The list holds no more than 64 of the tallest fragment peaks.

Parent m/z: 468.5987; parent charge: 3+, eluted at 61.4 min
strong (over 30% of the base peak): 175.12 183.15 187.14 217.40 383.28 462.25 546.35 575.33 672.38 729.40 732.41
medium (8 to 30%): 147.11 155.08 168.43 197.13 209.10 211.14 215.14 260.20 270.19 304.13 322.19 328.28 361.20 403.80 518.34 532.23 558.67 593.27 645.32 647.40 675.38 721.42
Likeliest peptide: RLIYEGPLTWR [secure, 99%]
Modified residues: none
Mass error: +1.5 ppm
Intensity explained: 68%
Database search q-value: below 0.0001
Stretches of unproven order: R1-L2
Ion assignments:
* 175.12 = y1+
* 361.20 = y2+
* 462.25 = y3+
* 575.33 = y4+
* 672.38 = y5+
* 729.40 = y6+
* 270.19 = b2+
* 383.28 = b3+
* 546.35 = b4+
* 675.38 = b5+
* 732.41 = b6+
* 518.34 = a4+
* 155.08 = int GP
* 183.15 = int PL-CO
* 187.14 = int LT-CO
* 197.13 = int LT-H2O
* 211.14 = int PL
* 215.14 = int LT

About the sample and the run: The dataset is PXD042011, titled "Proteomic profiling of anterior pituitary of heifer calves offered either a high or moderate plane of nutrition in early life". Material from Bos taurus was analysed. Experimental condition: material: anterior pituitary; treatment: high plane of nutrition; time: 21 weeks of age. The digestion used trypsin. Precursors were fragmented using HCD; instrument: Q Exactive HF.